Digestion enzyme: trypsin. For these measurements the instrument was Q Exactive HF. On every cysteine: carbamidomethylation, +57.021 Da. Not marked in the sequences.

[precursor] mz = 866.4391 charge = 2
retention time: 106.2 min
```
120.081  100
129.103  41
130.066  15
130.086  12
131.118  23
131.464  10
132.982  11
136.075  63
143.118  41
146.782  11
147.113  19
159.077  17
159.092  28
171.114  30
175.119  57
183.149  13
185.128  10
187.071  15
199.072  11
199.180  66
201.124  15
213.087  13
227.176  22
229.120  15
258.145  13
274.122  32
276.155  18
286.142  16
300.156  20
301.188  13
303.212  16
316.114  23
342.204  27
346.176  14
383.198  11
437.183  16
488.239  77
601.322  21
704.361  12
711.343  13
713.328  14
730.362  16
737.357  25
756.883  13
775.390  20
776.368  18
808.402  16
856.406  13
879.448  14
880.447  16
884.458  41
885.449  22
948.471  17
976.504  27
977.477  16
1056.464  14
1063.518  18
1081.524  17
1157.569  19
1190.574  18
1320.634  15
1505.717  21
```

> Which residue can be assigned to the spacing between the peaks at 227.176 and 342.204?
The difference is 115.028, which corresponds to aspartate (D), residue mass 115.027.

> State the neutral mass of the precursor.
That works out to 1730.864 Da: (m/z − 1.00728) × 2.

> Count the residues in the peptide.
The peptide is 15 residues long.

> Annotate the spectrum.
120.08: imm(F), 129.10: y(1)-H2O, 130.09: y(1)-NH3, 147.11: y(1), 199.18: a(2), 227.18: b(2), 258.15: y(2)-H2O, 276.16: y(2), 300.16: int. LDA, 316.11: int. DAE, 342.20: b(3), 488.24: y(4), 601.32: y(5), 713.33: y(6)-NH3, 730.36: y(6), 885.45: b(8)-H2O, 976.50: y(8), 1505.72: y(13)

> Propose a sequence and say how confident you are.
LLDAEDVFVELPDEK (0.99)

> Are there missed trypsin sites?
No site was missed.

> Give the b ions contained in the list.
b2 and b3.

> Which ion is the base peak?
The m/z 120.081 peak is imm(F), meaning the immonium ion of phenylalanine.